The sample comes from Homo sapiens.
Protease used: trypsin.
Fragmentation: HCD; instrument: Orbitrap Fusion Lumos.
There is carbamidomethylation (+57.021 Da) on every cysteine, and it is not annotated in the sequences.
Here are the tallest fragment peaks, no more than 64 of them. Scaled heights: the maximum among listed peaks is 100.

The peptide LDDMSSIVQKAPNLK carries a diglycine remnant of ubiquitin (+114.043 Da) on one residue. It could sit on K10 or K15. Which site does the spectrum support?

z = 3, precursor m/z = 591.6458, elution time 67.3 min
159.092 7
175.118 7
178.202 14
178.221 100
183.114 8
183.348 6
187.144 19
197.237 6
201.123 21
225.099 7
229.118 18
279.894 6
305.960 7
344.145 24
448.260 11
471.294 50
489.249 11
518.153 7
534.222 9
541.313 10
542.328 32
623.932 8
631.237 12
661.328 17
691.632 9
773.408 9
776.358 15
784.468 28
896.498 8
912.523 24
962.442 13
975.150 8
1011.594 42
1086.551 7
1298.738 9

Checked against y4+ at 471.294 and y5+ at 542.328: K10 fits, no fit for K15. K10 carries the modification: LDDMSSIVQK(+114.04)APNLK.

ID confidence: 0.99
Assigned peaks:
471.294: y4+
542.328: y5+
784.468: y6+
912.523: y7+
1011.594: y8+
1298.738: y11+
229.118: b2+
344.145: b3+
631.237: b6-H2O+
201.123: a2+
541.313: internal-VQK(+114.04)A